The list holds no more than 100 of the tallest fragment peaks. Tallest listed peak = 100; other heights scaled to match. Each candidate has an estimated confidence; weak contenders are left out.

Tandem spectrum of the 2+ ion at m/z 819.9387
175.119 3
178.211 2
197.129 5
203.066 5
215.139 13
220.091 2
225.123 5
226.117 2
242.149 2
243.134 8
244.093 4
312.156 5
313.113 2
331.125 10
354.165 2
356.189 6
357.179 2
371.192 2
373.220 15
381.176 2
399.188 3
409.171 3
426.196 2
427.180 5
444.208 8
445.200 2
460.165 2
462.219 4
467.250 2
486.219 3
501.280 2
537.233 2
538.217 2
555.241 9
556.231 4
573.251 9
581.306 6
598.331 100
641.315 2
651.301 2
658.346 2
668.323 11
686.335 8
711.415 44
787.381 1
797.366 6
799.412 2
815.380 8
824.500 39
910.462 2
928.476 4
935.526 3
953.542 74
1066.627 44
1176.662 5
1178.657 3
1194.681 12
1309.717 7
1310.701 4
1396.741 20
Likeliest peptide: ELSDQLEIIPQPTR
Chance of being right: 99%
Modifications: none; Theoretical neutral mass: 1637.8625 Da; Matched intensity: 88%; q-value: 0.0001; Source protein: DNA polymerase delta subunit 2 (LOC113496567, A0A7E5VU09); Position in protein: 107-120; Organism: Trichoplusia ni; Stretches of unproven order: E1-L2, P12-T13
Peaks accounted for:
mz,ion
175.119,y(1)
203.066,SD internal
215.139,a(2)
225.123,b(2)-H2O
226.117,PQ internal
242.149,QL internal
243.134,b(2)
244.093,DQ internal
312.156,b(3)-H2O
313.113,SDQ-H2O internal
331.125,SDQ internal
357.179,DQL internal
371.192,QLE internal
373.220,y(3)
427.180,b(4)-H2O
444.208,LSDQ internal
486.219,DQLE internal
501.280,y(4)
555.241,b(5)-H2O
556.231,b(5)-NH3
573.251,b(5)
581.306,y(5)-NH3
598.331,y(5)
658.346,a(6)
668.323,b(6)-H2O
686.335,b(6)
711.415,y(6)
787.381,a(7)
797.366,b(7)-H2O
815.380,b(7)
824.500,y(7)
935.526,y(8)-H2O
953.542,y(8)
1066.627,y(9)
1194.681,y(10)
1309.717,y(11)
1396.741,y(12)

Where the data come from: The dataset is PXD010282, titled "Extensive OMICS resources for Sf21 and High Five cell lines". Organisms in this study: Spodoptera frugiperda and Trichoplusia ni. Experimental condition: strain: High Five; material: cells; extract: tryptic peptides, high pH reversed-phase prefractionated; method: MaxQuant Andromeda peak list, HCD FTMS. The proteins had been digested by trypsin. Multiply charged fragments may be listed at their singly charged m/z, since the data were charge-deconvoluted.